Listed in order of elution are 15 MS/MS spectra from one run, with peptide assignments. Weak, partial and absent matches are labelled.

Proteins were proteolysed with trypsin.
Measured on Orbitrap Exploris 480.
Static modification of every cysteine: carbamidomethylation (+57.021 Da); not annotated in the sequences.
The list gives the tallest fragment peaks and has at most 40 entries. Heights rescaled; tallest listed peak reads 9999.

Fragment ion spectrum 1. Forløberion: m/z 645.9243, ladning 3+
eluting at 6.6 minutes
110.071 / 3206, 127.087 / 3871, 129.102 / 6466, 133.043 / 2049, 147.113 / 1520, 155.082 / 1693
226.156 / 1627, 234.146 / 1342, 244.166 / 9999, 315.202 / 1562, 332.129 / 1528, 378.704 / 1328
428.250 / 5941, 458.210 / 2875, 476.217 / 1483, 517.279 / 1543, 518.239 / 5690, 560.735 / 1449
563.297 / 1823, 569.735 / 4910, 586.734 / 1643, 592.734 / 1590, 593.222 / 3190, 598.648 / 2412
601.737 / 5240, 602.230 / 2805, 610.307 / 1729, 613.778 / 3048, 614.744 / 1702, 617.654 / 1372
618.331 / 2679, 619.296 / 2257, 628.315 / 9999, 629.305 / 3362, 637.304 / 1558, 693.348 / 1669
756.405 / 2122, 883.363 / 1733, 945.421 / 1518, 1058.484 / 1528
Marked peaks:
- 563.297: y5+
- 883.363: y7+
- 110.071: immonium H
- 133.043: immonium C(cam)
Matches:
1. GTCCGDKHHCCPSGFR (prob. 60%)
Measured neutral mass: 1934.751 Da

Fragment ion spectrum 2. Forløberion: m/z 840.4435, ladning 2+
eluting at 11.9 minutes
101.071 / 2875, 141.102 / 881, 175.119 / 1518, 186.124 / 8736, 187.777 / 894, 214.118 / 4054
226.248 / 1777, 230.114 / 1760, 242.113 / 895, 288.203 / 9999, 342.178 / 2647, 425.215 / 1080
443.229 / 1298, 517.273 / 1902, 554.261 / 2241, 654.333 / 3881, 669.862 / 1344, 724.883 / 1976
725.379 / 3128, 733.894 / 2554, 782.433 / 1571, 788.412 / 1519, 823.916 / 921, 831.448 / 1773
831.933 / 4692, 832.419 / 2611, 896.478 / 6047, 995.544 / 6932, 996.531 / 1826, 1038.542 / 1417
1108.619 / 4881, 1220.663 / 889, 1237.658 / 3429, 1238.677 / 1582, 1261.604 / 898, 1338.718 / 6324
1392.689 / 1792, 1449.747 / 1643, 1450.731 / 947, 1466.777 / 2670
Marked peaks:
- 175.119: y1+
- 288.203: y2+
- 517.273: y4+
- 654.333: y5+
- 782.433: y6+
- 896.478: y7+
- 995.544: y8+
- 1108.619: y9+
- 1237.658: y10+
- 1338.718: y11+
- 669.862: y11++
- 1466.777: y12+
- 733.894: y12++
- 214.118: b2+
- 342.178: b3+
- 443.229: b4+
- 1392.689: b12+
- 1449.747: y12-NH3+
- 724.883: y12-H2O++
- 725.379: y12-NH3++
- 425.215: b4-H2O+
- 554.261: b5-H2O+
- 186.124: a2+
- 831.448: p-H2O++
- 831.933: p-NH3++
- 230.114: internal QT
- 101.071: immonium Q
Matches:
1. NVQTEIVNKHNDLR (prob. 99%)
Elemental formula: C70H118N24O24
Calculated monoisotopic mass: 1678.8751 Da
Measured neutral mass: 1678.872 Da
Order not fixed by the main ion series: N1-V2, N11-D12

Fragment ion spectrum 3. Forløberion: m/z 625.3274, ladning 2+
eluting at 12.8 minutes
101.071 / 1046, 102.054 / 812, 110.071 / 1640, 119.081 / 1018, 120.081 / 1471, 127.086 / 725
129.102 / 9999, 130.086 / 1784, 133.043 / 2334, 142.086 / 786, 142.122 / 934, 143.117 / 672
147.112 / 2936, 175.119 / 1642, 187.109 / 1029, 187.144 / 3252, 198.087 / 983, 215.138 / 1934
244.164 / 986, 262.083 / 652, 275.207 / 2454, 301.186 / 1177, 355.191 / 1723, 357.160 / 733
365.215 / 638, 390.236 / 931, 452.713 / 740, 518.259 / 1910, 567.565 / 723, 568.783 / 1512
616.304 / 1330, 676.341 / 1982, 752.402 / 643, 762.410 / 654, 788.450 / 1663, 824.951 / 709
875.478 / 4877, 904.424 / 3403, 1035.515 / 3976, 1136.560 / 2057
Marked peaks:
- 147.112: y1+
- 275.207: y2+
- 390.236: y3+
- 788.450: y7+
- 875.478: y8+
- 1035.515: y9+
- 518.259: y9++
- 1136.560: y10+
- 568.783: y10++
- 215.138: b2+
- 129.102: y1-H2O+
- 130.086: y1-NH3+
- 357.160: b3-H2O+
- 187.144: a2+
- 262.083: internal TC
- 133.043: immonium C(cam)
Matches:
1. ITCSGDLLDKK (prob. 99%)
Elemental formula: C52H92N14O19S
Calculated monoisotopic mass: 1248.6384 Da
Measured neutral mass: 1248.640 Da
Order not fixed by the main ion series: G5-L8

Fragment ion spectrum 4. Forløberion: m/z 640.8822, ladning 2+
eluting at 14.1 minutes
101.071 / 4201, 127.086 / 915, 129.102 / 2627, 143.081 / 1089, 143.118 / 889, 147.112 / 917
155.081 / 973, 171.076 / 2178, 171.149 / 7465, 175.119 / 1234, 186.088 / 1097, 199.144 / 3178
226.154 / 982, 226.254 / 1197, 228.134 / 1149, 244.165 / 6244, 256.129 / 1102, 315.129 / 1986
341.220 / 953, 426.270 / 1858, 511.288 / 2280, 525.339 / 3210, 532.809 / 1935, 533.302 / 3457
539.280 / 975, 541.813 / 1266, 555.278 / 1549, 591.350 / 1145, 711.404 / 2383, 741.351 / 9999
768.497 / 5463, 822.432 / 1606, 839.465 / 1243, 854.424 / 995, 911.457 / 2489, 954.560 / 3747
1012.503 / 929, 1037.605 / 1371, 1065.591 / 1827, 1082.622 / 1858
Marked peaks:
- 147.112: y1+
- 244.165: y2+
- 768.497: y7+
- 954.560: y9+
- 1082.622: y10+
- 541.813: y10++
- 591.350: y11++
- 199.144: b2+
- 1037.605: b10+
- 129.102: y1-H2O+
- 226.154: y2-H2O+
- 1065.591: y10-NH3+
- 532.809: y10-H2O++
- 533.302: y10-NH3++
- 171.149: a2+
- 186.088: internal QG
- 228.134: internal VQ
- 315.129: internal QGE
- 426.270: internal PSLK
- 525.339: internal PSLKV
- 101.071: immonium Q
Matches:
1. VVQGEPSLKVPK (prob. 99%)
Elemental formula: C58H101N15O17
Calculated monoisotopic mass: 1279.7500 Da
Measured neutral mass: 1279.750 Da
Order not fixed by the main ion series: G4-E5, P6-V10

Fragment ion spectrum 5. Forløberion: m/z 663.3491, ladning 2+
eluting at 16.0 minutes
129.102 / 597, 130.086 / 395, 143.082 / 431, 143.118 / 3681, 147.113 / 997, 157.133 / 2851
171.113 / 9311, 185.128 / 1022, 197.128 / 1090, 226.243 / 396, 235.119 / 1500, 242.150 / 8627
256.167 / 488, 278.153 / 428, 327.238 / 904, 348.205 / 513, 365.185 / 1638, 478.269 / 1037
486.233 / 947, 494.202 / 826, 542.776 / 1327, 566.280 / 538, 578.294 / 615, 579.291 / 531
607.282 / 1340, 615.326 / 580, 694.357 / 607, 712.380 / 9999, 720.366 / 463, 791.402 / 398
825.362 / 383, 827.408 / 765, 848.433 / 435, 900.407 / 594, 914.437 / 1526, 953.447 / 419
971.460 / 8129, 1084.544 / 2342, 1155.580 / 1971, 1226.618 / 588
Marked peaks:
- 147.113: y1+
- 278.153: y2+
- 365.185: y3+
- 478.269: y4+
- 615.326: y5+
- 712.380: y6+
- 827.408: y7+
- 914.437: y8+
- 971.460: y9+
- 486.233: y9++
- 1084.544: y10+
- 542.776: y10++
- 1155.580: y11+
- 578.294: y11++
- 1226.618: y12+
- 171.113: b2+
- 242.150: b3+
- 129.102: y1-H2O+
- 130.086: y1-NH3+
- 953.447: y9-H2O+
- 143.118: a2+
- 143.082: internal AA
- 157.133: internal AL-CO
- 185.128: internal AL
- 235.119: internal PH
- 256.167: internal AAL
- 348.205: internal PHI
Matches:
1. VAALGSDPHISMK (prob. 99%)
Elemental formula: C57H96N16O18S
Calculated monoisotopic mass: 1324.6809 Da
Measured neutral mass: 1324.684 Da
Order not fixed by the main ion series: none

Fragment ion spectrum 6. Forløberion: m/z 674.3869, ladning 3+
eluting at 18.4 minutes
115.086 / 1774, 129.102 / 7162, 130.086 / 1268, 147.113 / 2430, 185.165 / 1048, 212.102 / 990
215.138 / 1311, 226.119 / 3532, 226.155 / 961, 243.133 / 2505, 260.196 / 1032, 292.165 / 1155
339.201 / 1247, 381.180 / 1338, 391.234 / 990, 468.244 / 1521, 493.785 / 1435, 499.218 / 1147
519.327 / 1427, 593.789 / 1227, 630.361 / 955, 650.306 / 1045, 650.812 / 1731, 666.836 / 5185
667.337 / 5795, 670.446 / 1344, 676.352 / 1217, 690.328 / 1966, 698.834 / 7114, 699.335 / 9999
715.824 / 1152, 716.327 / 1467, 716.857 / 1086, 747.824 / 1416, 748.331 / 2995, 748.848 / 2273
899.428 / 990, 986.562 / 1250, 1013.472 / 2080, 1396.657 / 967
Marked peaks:
- 147.113: y1+
- 260.196: y2+
- 670.446: y6+
- 899.428: b8+
- 1013.472: b9+
- 676.352: b12++
- 129.102: y1-H2O+
- 130.086: y1-NH3+
Matches:
1. SSRQPQSQNPKLPLSILK (prob. 90%)
Elemental formula: C88H153N27O27
Calculated monoisotopic mass: 2020.1429 Da
Measured neutral mass: 2020.139 Da
Order not fixed by the main ion series: S1-Q8, P10-L12, P13-I16

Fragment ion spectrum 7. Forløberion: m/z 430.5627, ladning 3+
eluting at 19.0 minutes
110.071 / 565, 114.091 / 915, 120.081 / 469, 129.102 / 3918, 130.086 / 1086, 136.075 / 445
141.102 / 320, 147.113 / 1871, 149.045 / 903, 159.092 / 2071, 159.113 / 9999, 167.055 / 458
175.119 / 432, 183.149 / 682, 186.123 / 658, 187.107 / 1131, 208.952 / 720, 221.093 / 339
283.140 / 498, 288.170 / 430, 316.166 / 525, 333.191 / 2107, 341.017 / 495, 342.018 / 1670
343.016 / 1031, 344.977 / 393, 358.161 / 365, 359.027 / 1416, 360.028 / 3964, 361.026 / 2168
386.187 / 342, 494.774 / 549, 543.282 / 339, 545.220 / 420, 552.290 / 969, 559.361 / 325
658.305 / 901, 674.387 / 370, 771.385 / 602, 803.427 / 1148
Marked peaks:
- 147.113: y1+
- 333.191: y2+
- 559.361: y4+
- 674.387: y5+
- 803.427: y6+
- 494.774: y8++
- 552.290: y9++
- 187.107: b2+
- 129.102: y1-H2O+
- 130.086: y1-NH3+
- 316.166: y2-NH3+
- 543.282: y9-H2O++
- 159.113: a2+
- 186.123: internal GK
- 358.161: internal EDL
- 159.092: immonium W
Matches:
1. SVDGKEDLIWK (prob. 99%)
Elemental formula: C58H92N14O19
Calculated monoisotopic mass: 1288.6663 Da
Measured neutral mass: 1288.666 Da
Order not fixed by the main ion series: S1-V2, G4-K5

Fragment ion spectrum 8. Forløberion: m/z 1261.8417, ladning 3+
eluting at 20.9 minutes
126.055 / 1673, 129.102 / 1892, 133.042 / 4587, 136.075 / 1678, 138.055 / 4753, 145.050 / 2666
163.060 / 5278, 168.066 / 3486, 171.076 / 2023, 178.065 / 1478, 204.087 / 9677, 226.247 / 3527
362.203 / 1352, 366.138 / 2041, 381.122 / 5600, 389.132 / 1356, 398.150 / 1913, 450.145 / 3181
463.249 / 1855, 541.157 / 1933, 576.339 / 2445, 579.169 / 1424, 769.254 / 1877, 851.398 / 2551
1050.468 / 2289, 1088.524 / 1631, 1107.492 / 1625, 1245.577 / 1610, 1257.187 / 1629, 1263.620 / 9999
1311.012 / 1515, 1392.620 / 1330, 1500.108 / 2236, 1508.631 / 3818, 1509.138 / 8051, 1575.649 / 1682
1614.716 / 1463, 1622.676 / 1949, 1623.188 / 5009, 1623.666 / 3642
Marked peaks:
- 362.203: y3+
- 463.249: y4+
- 576.339: y5+
- 851.398: y7+
- 381.122: b3+
- 541.157: b4+
- 769.254: b6+
- 129.102: y1-H2O+
- 133.042: immonium C(cam)
- 136.075: immonium Y
Matches:
1. YGCCPMPNAICCSDHLHCCPQNTVCDLTQSK (prob. 60%)
Measured neutral mass: 3782.503 Da

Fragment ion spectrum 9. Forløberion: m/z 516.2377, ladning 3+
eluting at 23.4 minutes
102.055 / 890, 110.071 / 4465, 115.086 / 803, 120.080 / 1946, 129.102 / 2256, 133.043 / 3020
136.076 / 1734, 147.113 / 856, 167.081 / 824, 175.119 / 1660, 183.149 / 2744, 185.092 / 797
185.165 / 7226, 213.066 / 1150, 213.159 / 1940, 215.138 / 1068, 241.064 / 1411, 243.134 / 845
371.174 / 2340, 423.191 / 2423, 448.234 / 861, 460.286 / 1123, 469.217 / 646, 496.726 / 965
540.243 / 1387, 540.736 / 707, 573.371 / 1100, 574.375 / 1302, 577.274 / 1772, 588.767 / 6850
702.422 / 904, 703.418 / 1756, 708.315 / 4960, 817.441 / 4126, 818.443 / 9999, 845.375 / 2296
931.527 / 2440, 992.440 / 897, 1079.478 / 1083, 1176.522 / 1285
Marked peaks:
- 175.119: y1+
- 448.234: y3+
- 577.274: y4+
- 708.315: y5+
- 845.375: y6+
- 423.191: y6++
- 992.440: y7+
- 496.726: y7++
- 1079.478: y8+
- 540.243: y8++
- 1176.522: y9+
- 588.767: y9++
- 371.174: b3+
- 133.043: a1+
- 167.081: internal PS-H2O
- 185.092: internal PS
- 215.138: internal EL-CO
- 243.134: internal EL
- 469.217: internal PSFH
- 102.055: immonium E
- 110.071: immonium H
- 120.080: immonium F
Matches:
1. CPIPSFHMELCR (prob. 99%)
Elemental formula: C66H103N19O18S3
Calculated monoisotopic mass: 1545.6891 Da
Measured neutral mass: 1545.691 Da
Order not fixed by the main ion series: C1-I3, L10-C11

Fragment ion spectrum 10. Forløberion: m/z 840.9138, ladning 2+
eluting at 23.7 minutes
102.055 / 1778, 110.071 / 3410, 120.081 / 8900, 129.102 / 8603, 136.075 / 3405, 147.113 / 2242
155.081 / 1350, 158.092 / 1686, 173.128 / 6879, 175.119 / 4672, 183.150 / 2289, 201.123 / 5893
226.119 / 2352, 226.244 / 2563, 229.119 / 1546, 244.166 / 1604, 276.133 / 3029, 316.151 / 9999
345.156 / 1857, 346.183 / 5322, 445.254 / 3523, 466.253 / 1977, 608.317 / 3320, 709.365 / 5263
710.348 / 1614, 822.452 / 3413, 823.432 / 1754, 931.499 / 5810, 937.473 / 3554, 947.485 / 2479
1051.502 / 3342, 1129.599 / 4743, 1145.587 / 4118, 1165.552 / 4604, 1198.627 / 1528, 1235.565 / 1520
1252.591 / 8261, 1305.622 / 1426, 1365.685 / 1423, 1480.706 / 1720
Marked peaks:
- 175.119: y1+
- 346.183: y3+
- 445.254: y4+
- 608.317: y5+
- 709.365: y6+
- 822.452: y7+
- 937.473: y8+
- 1165.552: y10+
- 1252.591: y11+
- 1365.685: y12+
- 1480.706: y13+
- 201.123: b2+
- 316.151: b3+
- 158.092: y1-NH3+
- 1235.565: y11-NH3+
- 173.128: a2+
- 229.119: internal LD
- 136.075: immonium Y
Matches:
1. SLDLSNNDITYVGNR (prob. 99%)
Elemental formula: C70H113N21O27
Calculated monoisotopic mass: 1679.8115 Da
Measured neutral mass: 1679.813 Da
Order not fixed by the main ion series: S1-L2, G13-N14

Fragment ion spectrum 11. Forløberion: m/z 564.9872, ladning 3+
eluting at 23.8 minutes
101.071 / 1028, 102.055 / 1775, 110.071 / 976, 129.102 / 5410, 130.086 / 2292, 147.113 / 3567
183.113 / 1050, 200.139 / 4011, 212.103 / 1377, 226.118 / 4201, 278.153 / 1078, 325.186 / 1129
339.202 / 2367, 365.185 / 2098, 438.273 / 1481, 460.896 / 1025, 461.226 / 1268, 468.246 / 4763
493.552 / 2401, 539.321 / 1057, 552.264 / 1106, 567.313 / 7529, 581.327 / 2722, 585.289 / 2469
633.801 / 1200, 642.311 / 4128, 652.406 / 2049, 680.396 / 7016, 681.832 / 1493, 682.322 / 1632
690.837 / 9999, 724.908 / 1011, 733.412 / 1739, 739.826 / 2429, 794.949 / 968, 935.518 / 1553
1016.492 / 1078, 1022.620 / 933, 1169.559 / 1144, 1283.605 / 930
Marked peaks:
- 147.113: y1+
- 1022.620: y8+
- 733.412: y12++
- 129.102: y1-H2O+
- 130.086: y1-NH3+
- 724.908: y12-NH3++
- 200.139: a2+
- 102.055: immonium E
Matches:
1. NLENTVKETIKYLK (prob. 60%)
Measured neutral mass: 1691.940 Da

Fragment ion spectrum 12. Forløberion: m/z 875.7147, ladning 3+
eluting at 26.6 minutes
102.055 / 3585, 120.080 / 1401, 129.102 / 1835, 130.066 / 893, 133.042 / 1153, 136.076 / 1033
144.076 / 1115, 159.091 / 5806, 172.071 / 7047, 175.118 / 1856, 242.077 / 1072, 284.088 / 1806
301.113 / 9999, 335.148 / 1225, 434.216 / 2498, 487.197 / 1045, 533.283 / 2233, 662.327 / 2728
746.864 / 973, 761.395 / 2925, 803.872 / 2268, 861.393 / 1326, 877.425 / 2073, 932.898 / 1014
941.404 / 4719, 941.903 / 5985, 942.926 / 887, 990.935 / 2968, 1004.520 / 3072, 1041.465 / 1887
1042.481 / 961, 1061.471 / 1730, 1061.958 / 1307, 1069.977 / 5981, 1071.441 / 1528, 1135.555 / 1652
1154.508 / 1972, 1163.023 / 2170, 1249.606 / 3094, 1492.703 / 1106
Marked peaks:
- 175.118: y1+
- 335.148: y2+
- 434.216: y3+
- 533.283: y4+
- 662.327: y5+
- 761.395: y6+
- 1004.520: y8+
- 1135.555: y9+
- 1249.606: y10+
- 1492.703: y12+
- 746.864: y12++
- 803.872: y13++
- 861.393: y14++
- 941.404: y15++
- 990.935: y16++
- 1041.465: y17++
- 1069.977: y18++
- 1163.023: y19++
- 172.071: b2+
- 301.113: b3+
- 487.197: b4+
- 932.898: y15-NH3++
- 1061.471: y18-NH3++
- 1154.508: y19-NH3++
- 284.088: b3-NH3+
- 144.076: a2+
- 102.055: immonium E
- 133.042: immonium C(cam)
- 159.091: immonium W
- 941.903: y15++ isotope
Matches:
1. NGEWGTVCDNGWNMKDVEVVCR (prob. 99%)
Elemental formula: C109H165N33O37S3
Calculated monoisotopic mass: 2624.1206 Da
Measured neutral mass: 2624.122 Da
Order not fixed by the main ion series: N1-G2, G11-W12, K15-D16

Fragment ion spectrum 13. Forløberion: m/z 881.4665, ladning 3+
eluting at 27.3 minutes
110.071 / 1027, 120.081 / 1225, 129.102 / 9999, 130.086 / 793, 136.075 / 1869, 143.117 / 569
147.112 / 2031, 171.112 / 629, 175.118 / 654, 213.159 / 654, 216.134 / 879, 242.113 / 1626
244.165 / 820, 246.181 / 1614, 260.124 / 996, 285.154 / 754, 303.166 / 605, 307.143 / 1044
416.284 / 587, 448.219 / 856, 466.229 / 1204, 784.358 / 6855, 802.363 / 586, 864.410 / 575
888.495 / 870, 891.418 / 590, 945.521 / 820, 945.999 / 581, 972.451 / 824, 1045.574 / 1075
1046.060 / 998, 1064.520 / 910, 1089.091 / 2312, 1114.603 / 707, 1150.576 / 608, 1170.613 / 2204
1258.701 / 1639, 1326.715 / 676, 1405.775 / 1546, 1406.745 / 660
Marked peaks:
- 147.112: y1+
- 246.181: y2+
- 416.284: y4+
- 1045.574: y19++
- 1089.091: y20++
- 1170.613: y21++
- 303.166: b3+
- 466.229: b4+
- 972.451: b17++
- 1064.520: b19++
- 129.102: y1-H2O+
- 130.086: y1-NH3+
- 285.154: b3-H2O+
- 448.219: b4-H2O+
- 136.075: immonium Y
Matches:
1. SSKYSSLDCVLRPTEGYLAVAVVK (prob. 90%)
Elemental formula: C117H192N30O37S
Calculated monoisotopic mass: 2641.3785 Da
Measured neutral mass: 2641.378 Da
Order not fixed by the main ion series: S1-K3, S6-Y17, L18-A19, A21-V22

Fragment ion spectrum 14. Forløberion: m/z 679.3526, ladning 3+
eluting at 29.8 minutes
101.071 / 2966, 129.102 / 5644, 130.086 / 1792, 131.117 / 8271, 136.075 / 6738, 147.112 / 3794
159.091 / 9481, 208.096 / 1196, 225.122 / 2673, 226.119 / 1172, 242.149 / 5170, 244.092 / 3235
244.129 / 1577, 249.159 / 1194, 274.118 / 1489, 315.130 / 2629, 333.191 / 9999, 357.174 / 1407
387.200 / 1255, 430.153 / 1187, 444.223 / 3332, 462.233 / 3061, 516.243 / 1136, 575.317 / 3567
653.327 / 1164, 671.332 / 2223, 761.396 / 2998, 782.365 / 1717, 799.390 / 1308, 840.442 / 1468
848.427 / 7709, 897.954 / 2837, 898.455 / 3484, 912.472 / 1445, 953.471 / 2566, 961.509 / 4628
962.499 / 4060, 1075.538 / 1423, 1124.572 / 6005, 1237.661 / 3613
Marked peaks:
- 147.112: y1+
- 333.191: y2+
- 462.233: y3+
- 575.317: y4+
- 761.396: y5+
- 848.427: y6+
- 961.509: y7+
- 1124.572: y8+
- 1237.661: y9+
- 840.442: y13++
- 897.954: y14++
- 242.149: b2+
- 357.174: b3+
- 799.390: b7+
- 912.472: b8+
- 1075.538: b9+
- 129.102: y1-H2O+
- 130.086: y1-NH3+
- 444.223: y3-H2O+
- 953.471: y15-NH3++
- 225.122: b2-NH3+
- 782.365: b7-NH3+
- 244.092: internal QD
- 244.129: internal DK
- 274.118: internal SW
- 315.130: internal QDA
- 387.200: internal LSW
- 430.153: internal DAQD
- 516.243: internal SWLE
- 101.071: immonium Q
- 136.075: immonium Y
- 159.091: immonium W
- 898.455: y14++ isotope
Matches:
1. IQDAQDKLYLSWLEWK (prob. 99%)
Elemental formula: C96H142N22O27
Calculated monoisotopic mass: 2035.0415 Da
Measured neutral mass: 2035.036 Da
Order not fixed by the main ion series: I1-Q2, A4-K7

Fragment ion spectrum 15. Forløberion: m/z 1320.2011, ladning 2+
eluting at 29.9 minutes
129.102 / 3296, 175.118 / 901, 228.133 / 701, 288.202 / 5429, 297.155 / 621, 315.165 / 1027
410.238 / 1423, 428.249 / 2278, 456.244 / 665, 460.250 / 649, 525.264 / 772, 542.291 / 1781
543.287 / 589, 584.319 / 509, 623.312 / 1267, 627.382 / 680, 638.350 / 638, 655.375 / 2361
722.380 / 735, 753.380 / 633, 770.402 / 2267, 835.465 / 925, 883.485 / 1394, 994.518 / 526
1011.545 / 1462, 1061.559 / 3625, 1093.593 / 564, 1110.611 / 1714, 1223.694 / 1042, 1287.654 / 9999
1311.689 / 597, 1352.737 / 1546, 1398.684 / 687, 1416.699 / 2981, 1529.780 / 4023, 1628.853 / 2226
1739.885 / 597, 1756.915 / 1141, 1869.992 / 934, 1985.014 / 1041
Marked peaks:
- 175.118: y1+
- 288.202: y2+
- 460.250: y4+
- 623.312: y5+
- 722.380: y6+
- 835.465: y7+
- 1061.559: y9+
- 1287.654: y11+
- 1416.699: y12+
- 1529.780: y13+
- 1628.853: y14+
- 1756.915: y15+
- 1869.992: y16+
- 1985.014: y17+
- 315.165: b3+
- 428.249: b4+
- 542.291: b5+
- 655.375: b6+
- 770.402: b7+
- 883.485: b8+
- 1011.545: b9+
- 1110.611: b10+
- 1223.694: b11+
- 1352.737: b12+
- 1398.684: y12-H2O+
- 1739.885: y15-NH3+
- 297.155: b3-H2O+
- 410.238: b4-H2O+
- 525.264: b5-NH3+
- 638.350: b6-NH3+
- 753.380: b7-NH3+
- 994.518: b9-NH3+
- 1093.593: b10-NH3+
- 627.382: a6+
- 1311.689: p-NH3++
- 228.133: internal IN
- 456.244: internal INID
Matches:
1. ADKINIDLQVLEPEPELVYGDLR (prob. 99%)
Elemental formula: C118H191N29O39
Calculated monoisotopic mass: 2638.3854 Da
Measured neutral mass: 2638.388 Da
Order not fixed by the main ion series: A1-K3, P13-E14, P15-E16, G20-D21